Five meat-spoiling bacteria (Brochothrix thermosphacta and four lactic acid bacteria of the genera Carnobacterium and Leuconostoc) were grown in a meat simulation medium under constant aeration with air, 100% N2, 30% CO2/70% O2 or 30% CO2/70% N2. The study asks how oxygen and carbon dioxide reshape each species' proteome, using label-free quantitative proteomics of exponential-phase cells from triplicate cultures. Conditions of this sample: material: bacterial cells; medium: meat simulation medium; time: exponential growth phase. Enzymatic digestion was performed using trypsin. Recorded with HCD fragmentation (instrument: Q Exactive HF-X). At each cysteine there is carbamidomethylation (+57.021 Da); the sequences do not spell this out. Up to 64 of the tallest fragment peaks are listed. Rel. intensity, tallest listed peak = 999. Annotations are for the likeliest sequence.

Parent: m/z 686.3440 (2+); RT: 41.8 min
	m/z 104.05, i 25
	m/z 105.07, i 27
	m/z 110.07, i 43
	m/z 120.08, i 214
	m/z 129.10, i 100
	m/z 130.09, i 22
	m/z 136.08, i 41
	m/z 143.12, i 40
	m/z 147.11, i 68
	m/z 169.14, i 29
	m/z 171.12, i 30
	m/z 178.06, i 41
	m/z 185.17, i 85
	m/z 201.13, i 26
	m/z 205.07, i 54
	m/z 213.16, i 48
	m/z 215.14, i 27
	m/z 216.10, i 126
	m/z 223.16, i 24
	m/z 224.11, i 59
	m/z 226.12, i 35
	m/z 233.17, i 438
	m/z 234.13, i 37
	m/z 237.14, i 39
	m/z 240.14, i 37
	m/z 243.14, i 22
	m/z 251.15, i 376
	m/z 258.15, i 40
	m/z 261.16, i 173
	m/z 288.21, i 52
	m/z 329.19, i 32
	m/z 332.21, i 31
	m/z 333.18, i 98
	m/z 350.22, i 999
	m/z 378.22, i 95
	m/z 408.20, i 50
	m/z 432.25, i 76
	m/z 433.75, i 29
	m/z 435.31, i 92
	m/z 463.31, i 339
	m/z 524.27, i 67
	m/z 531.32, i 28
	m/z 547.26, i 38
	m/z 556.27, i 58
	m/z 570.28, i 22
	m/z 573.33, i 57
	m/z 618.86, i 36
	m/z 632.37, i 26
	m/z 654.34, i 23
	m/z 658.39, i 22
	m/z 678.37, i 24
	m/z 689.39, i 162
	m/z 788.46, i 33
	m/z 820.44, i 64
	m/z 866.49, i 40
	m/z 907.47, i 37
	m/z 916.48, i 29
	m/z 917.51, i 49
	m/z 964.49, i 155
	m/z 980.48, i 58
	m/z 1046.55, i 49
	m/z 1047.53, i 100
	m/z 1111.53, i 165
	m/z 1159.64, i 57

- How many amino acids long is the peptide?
  The peptide is 13 residues long.

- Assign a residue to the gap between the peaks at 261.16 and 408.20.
  Delta = 147.04; match: methionine (M) with oxidation (residue mass 147.04).

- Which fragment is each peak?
  y(1) (147.11); y(3) (333.18); y(4) (432.25); y(5) (531.32); y(6) (632.37); y(7) (689.39); y(8) (820.44); y(9) (907.47); y(10) (964.49); y(11) (1111.53); y(11)(2+) (556.27); b(2) (261.16); b(3) (408.20); y(1)-18 (129.10); y(1)-17 (130.09); y(2)-18 (258.15); y(11)-64 (1047.53); y(11)-64(2+) (524.27); y(11)-18(2+) (547.26); a(2) (233.17); parent-64(2+) (654.34); imm(M) (104.05); imm(F) (120.08)

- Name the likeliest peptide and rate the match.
  * FIM(+15.99)GSMGTVVGEK (high, 99%)

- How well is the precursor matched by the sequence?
  The error is +11.7 ppm relative to the theoretical m/z of 686.3360.

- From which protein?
  Acetyl-coenzyme A carboxylase carboxyl transferase subunit beta (accD, A0AAW8REC1, Carnobacterium divergens), residues 133 to 145 (not unique: other genes encoding it, 1).

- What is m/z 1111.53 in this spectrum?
  That's y(11) at m/z 1111.53, in other words the last 11 residues (MGSMGTVVGEK), charge 1+.